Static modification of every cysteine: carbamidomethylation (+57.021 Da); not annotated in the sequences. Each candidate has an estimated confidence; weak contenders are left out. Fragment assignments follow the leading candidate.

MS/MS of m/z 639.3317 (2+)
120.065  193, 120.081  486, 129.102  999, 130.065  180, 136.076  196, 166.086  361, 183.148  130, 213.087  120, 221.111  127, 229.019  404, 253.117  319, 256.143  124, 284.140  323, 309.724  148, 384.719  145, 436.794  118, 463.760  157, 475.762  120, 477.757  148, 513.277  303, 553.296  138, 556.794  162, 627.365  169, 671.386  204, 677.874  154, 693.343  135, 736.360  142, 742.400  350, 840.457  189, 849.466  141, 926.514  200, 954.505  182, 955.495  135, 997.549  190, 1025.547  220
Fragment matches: F immonium at 120.081, y1 at 166.086, y2 at 253.117, b7(2+) at 384.719, b8(2+) at 477.757, b9(2+) at 513.277, b10(2+) at 556.794, b6 at 671.386, a8 at 926.514, b8 at 954.505, a9 at 997.549, b9 at 1025.547
Candidates, best first:
* KREGVTPWASF	very strong
Modifications: none
Elemental formula: C59H88N16O16
Monoisotopic mass: 1276.6564 Da
Bonds covered: 5 of 10
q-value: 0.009
Source protein: A-kinase anchor protein 12 (AKAP12, Q02952)
Location: 603-613
Taxon: Homo sapiens
Observed mass: 1276.649 Da

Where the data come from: This one is from Homo sapiens. Sample conditions: material: frontal cortex; clinical group: Alzheimer's disease. Proteins were proteolysed with Lys-N. Instrument used: Orbitrap Eclipse. Fragmentation used: HCD.